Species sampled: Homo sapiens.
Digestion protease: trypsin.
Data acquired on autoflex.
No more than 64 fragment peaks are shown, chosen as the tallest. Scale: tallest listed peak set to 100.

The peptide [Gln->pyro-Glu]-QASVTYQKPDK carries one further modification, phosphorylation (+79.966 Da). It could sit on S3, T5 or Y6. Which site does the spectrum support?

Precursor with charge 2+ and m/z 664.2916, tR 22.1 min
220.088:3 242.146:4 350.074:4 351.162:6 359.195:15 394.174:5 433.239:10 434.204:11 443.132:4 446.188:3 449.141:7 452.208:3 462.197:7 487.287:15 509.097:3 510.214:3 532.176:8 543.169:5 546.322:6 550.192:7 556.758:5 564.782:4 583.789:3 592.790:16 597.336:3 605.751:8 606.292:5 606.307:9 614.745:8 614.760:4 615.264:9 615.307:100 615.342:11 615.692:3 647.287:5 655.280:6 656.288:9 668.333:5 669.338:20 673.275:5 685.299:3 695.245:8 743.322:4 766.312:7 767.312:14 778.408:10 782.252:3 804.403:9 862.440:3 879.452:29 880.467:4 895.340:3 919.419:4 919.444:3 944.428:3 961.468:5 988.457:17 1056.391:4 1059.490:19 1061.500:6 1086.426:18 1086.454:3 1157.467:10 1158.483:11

Checked against b3 at 350.074, b4 at 449.141 and y7 at 879.452: S3 fits, no fit for T5. b5 at 550.192, y6 at 778.408 and y7 at 879.452 will fit S3 but will not fit Y6. With the modification at S3, the peptide reads [Gln->pyro-Glu]-QAS[Phospho]VTYQKPDK.

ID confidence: very strong, 99%
Peak annotations: y3 (359.195), y4 (487.287), y5 (615.342), y6 (778.408), y7 (879.452), b3 (350.074), b4 (449.141), b5 (550.192), y5-H2O (597.336), y7-NH3 (862.440), b4-H3PO4 (351.162), b5-H3PO4 (452.208), b5-H2O (532.176), b6-H2O (695.245), b7-H3PO4 (743.322), precursor-H3PO4++ (615.307)